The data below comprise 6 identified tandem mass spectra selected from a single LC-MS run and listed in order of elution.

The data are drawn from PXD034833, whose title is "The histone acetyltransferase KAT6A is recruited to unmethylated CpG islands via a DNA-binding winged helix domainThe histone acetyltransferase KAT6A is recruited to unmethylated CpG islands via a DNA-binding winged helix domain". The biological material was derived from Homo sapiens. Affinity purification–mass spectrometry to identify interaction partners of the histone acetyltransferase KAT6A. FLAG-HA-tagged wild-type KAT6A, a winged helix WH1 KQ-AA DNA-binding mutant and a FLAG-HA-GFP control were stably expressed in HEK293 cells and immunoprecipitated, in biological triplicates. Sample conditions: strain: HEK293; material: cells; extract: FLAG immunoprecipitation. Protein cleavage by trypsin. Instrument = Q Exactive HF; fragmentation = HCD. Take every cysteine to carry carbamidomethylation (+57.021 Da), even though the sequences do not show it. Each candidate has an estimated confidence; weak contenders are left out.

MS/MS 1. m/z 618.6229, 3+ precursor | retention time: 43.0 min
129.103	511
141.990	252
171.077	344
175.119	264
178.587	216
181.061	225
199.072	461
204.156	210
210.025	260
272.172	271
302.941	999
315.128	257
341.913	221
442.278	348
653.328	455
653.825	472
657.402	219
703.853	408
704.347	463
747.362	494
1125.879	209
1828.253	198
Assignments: 175.119 [y1], 199.072 [b2-H2O], 442.278 [y4], 653.328 [y12 2+], 653.825 [y12 2+ M+1], 657.402 [y6], 703.853 [y13 2+], 747.362 [y14 2+]
Putative peptide: ESGSSTAEEGDFSKGPIR [good, 90%]
Explained intensity: 40%; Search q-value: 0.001; Order not shown by the fragments: E1-S4, A7-F12, S13-K14, G15-I17

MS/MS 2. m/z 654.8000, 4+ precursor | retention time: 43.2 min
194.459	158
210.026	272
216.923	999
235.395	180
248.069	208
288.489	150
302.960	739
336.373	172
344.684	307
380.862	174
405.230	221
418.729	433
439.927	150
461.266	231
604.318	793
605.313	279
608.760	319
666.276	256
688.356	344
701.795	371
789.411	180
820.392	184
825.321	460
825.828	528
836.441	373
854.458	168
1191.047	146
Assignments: 418.729 [b7-H2O 2+], 604.318 [y5], 608.760 [y11 2+], 666.276 [y12 2+], 701.795 [y13 2+], 825.321 [y15 2+], 825.828 [y15 2+ M+1], 836.441 [b7-H2O], 854.458 [b7]
Putative peptide: EKKPEELISCADCGNSGHPSCLK [good, 90%]
Explained intensity: 42%; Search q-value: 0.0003; Order not shown by the fragments: E1-L7, S9-C10, C13-H18, P19-K23

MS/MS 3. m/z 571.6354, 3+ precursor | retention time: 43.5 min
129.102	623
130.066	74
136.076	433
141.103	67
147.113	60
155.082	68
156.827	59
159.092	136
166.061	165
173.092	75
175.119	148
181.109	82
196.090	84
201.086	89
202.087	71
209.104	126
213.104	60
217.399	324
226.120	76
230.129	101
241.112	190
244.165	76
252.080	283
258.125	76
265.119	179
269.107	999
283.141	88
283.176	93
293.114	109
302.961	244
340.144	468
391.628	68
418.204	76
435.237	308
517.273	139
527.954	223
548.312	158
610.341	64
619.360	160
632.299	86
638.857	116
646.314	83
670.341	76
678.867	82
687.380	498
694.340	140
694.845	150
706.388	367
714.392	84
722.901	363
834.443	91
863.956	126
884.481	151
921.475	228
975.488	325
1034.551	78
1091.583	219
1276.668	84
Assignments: 136.076 [Y immonium], 155.082 [internal PG], 175.119 [y1], 181.109 [internal HA-CO], 209.104 [internal HA], 226.120 [internal APG], 241.112 [a2], 269.107 [b2], 283.176 [internal PGK], 340.144 [b3], 418.204 [y3-NH3], 435.237 [y3], 527.954 [y15 3+], 548.312 [y4], 610.341 [y11 2+], 619.360 [y5], 638.857 [y12 2+], 678.867 [y13-NH3 2+], 687.380 [y13 2+], 706.388 [y6], 714.392 [y14-NH3 2+], 722.901 [y14 2+], 834.443 [y7], 921.475 [y8], 1034.551 [y9], 1091.583 [y10]
Putative peptide: MHAPGKGLSQSALPYR [firm, 99%]
Explained intensity: 56%; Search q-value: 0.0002; Order not shown by the fragments: P14-Y15

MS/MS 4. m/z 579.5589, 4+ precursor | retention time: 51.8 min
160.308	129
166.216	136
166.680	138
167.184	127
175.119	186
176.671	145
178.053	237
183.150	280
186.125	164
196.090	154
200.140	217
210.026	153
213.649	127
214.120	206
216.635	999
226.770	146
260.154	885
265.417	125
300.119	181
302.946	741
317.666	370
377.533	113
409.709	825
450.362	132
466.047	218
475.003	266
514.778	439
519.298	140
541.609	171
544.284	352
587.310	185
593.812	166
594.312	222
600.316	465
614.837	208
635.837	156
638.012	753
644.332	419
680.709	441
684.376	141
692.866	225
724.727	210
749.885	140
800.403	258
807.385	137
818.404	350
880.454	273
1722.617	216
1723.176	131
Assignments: 175.119 [y1], 216.635 [y3 2+], 260.154 [y4 2+], 300.119 [internal PSD], 317.666 [y5 2+], 409.709 [y7 2+], 514.778 [y9 2+], 519.298 [y4], 544.284 [b10 2+], 593.812 [b11 2+], 594.312 [b11 2+ M+1], 600.316 [y16 3+], 614.837 [y11 2+], 635.837 [b12-NH3 2+], 638.012 [y17 3+], 644.332 [b12 2+], 680.709 [y18 3+], 692.866 [b13 2+], 800.403 [y7-H2O], 818.404 [y7]
Putative peptide: SGMKIGRIEDVTPIPSDSTRR [firm, 99%]
Explained intensity: 59%; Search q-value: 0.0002; Order not shown by the fragments: S1-M3, G6-D10, P15-S16, T19-R20

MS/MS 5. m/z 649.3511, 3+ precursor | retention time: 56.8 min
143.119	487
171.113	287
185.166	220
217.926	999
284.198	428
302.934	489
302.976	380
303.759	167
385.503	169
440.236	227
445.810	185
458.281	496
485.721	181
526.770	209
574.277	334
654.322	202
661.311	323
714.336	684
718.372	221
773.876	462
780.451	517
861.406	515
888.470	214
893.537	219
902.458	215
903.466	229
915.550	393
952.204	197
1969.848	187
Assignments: 143.119 [a2], 171.113 [b2], 284.198 [b3], 574.277 [y5], 661.311 [y6], 718.372 [y13 2+], 773.876 [y14-NH3 2+], 888.470 [y16 2+], 902.458 [y8], 903.466 [y8 M+1]
Putative peptide: AVLVQFSNGKLQSPGNMR [good, 90%]
Explained intensity: 33%; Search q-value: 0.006; Order not shown by the fragments: A1-V2, V4-Q5, F6-K10, L11-Q12, P14-R18

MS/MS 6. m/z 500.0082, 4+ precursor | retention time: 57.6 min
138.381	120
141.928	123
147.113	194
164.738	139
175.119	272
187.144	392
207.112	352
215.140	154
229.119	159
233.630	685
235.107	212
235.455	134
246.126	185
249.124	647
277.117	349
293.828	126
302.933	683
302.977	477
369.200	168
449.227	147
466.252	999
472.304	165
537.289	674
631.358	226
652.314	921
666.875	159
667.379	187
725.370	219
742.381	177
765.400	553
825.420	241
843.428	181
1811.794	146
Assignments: 175.119 [y1], 187.144 [internal TI-CO], 215.140 [internal TI], 229.119 [internal ID], 233.630 [y4 2+], 249.124 [a2], 277.117 [b2], 369.200 [y3], 449.227 [y4-NH3], 466.252 [y4], 537.289 [y5], 652.314 [y6], 765.400 [y7], 843.428 [b15 2+]
Putative peptide: FETSKYYVTIIDAPGHR [firm, 99%]
Explained intensity: 60%; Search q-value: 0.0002; Order not shown by the fragments: F1-E2, T3-I10